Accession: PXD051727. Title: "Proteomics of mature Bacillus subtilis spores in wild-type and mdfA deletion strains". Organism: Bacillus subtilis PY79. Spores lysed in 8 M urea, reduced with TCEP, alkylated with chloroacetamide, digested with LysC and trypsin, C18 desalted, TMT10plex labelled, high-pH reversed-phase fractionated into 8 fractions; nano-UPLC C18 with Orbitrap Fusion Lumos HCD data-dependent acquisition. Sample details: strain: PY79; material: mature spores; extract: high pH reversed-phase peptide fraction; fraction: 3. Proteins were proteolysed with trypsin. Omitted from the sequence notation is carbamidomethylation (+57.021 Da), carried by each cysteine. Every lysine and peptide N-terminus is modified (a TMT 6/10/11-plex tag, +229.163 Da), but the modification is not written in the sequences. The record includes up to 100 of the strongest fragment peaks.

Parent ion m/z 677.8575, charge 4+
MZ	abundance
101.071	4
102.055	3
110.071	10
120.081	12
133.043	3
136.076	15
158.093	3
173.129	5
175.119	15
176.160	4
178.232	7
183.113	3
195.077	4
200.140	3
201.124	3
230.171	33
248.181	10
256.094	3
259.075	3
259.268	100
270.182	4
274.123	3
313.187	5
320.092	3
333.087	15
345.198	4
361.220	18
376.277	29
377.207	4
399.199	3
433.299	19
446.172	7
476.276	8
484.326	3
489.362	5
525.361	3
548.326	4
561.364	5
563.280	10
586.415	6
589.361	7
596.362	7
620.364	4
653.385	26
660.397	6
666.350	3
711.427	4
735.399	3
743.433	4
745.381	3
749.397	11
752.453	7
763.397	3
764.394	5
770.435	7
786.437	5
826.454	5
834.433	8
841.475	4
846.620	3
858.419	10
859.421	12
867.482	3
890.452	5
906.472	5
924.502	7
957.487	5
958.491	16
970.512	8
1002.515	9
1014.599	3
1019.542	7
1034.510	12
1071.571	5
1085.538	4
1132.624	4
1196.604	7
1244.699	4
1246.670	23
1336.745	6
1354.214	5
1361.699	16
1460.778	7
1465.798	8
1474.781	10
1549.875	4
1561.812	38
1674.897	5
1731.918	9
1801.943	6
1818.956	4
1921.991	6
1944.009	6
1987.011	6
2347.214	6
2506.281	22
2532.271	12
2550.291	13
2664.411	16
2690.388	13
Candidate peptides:
#1 M(ox)VIADDSGLSIDNLGGRPGVYSAR (0.90)
Precursor mass error: +7.6 ppm
Explained intensity: 32%
Protein's organism: Bacillus subtilis
Observed mass: 2707.401 Da
Explained peaks: 136.076 immonium Y | 158.093 y1-NH3 | 175.119 y1 | 230.171 tag ion | 377.207 b1 | 476.276 b2 | 525.361 b3-CH4SO | 561.364 a3 | 589.361 b3 | 660.397 b4 | 711.427 b5-CH4SO | 749.397 y7 | 826.454 b6-CH4SO | 890.452 b6 | 958.491 y19-H2O 2+ | 970.512 b8-CH4SO | 1002.515 y10-NH3 | 1019.542 y10 | 1034.510 b8 | 1132.624 y11 | 1246.670 y12 | 1361.699 y13 | 1474.781 y14 | 1561.812 y15 | 1674.897 y16 | 1731.918 y17 | 1818.956 y18